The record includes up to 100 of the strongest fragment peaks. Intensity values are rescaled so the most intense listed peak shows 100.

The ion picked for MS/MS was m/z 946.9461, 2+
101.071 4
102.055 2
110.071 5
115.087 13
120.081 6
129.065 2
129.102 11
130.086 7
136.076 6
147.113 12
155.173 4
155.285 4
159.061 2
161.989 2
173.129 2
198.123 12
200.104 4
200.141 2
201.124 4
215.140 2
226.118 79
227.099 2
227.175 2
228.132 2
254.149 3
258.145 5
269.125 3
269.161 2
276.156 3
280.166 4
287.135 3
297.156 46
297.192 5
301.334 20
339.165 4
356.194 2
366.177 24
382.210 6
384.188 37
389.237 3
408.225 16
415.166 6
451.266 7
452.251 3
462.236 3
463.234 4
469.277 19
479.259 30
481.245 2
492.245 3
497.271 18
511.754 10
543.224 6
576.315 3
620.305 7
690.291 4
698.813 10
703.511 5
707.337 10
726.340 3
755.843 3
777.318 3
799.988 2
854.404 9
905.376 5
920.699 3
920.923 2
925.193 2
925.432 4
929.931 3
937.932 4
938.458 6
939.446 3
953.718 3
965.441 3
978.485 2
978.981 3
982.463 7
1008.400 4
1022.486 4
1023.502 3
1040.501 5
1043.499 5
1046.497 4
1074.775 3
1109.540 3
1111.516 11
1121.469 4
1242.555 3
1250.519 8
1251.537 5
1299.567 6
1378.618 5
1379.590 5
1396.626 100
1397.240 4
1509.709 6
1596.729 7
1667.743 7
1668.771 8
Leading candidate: PQASLPGMEQFSGACLEK
Confidence: high
Mods: none
Molecular formula: C81H129N21O27S2
Error: -1.7 ppm
Share of listed intensity explained: 69%
Cleavages seen: 15 of 17
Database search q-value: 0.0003
Taxon: Mus musculus
Precursor neutral mass: 1891.878 Da
Order not shown by the fragments: P1-Q2, G13-A14
Identified fragments: 101.071 Imm-Q | 102.055 Imm-E | 120.081 Imm-F | 129.065 internal GA | 129.102 y1-H2O | 130.086 y1-NH3 | 147.113 y1 | 173.129 internal SL-CO | 198.123 a2 | 200.104 internal QA | 201.124 internal SL | 226.118 b2 | 258.145 y2-H2O | 269.125 internal QAS-H2O | 269.161 a3 | 276.156 y2 | 287.135 internal QAS | 297.156 b3 | 356.194 a4 | 366.177 b4-H2O | 384.188 b4 | 389.237 y3 | 415.166 internal PGME | 469.277 a5 | 479.259 b5-H2O | 492.245 y4 | 497.271 b5 | 543.224 internal PGMEQ | 576.315 b6-H2O | 620.305 y6 | 690.291 y13-NH3++ | 698.813 y13++ | 707.337 y7 | 854.404 y8 | 937.932 parent-H2O++ | 965.441 y9-NH3 | 982.463 y9 | 1111.516 y10 | 1242.555 y11 | 1299.567 y12 | 1378.618 y13-H2O | 1379.590 y13-NH3 | 1396.626 y13 | 1509.709 y14 | 1596.729 y15

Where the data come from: Taxon: Mus musculus. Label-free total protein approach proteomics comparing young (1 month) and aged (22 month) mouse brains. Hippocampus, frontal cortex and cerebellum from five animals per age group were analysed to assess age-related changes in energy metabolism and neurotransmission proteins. Sample details: strain: C57BL/10J; extract: SDS lysate, MED FASP LysC and trypsin digest. The digestion used trypsin. Setup: Q Exactive HF, HCD.